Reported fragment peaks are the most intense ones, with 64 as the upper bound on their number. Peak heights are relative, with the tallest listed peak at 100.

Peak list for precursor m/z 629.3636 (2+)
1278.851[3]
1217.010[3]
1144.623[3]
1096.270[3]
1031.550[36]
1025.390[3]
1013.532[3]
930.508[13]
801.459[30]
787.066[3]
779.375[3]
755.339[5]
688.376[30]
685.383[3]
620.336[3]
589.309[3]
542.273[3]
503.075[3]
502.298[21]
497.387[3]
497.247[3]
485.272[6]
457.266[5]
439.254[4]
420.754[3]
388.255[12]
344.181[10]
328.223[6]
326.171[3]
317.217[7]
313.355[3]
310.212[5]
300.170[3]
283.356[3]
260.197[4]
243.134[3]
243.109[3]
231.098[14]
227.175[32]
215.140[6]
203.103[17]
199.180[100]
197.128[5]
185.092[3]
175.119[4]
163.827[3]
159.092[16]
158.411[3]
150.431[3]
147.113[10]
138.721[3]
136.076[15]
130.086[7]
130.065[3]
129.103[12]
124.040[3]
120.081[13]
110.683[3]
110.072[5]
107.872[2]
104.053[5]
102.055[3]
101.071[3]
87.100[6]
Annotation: y1 (147.113); y2 (260.197); y3 (317.217); y4 (388.255); y5 (502.298); y6 (688.376); y7 (801.459); y8 (930.508); y9 (1031.550); b2 (227.175); b3 (328.223); b4 (457.266); y1-H2O (129.103); y1-NH3 (130.086); y5-NH3 (485.272); y9-H2O (1013.532); b3-H2O (310.212); b4-H2O (439.254); a2 (199.180); internal-IT-H2O (197.128); internal-TE-CO (203.103); internal-IT (215.140); internal-TE (231.098); internal-NAG (243.109); internal-EL (243.134); internal-LW (300.170); internal-ITE-H2O (326.171); internal-ITE (344.181); Imm-E (102.055); Imm-W (159.092)
Call: LITELWNAGIK
Estimated probability: 0.99
Modified residues: none
Molecular formula: C59H96N14O16
Calculated mass: 1256.7129 Da
Error: -0.2 ppm
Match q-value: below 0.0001
Protein's organism: Dicentrarchus labrax
Precursor neutral mass: 1256.713 Da

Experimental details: The sample was taken from Dicentrarchus labrax. Sample conditions: material: liver; time: 85 days of feeding. The digest was prepared with trypsin. Which instrument? Q Exactive.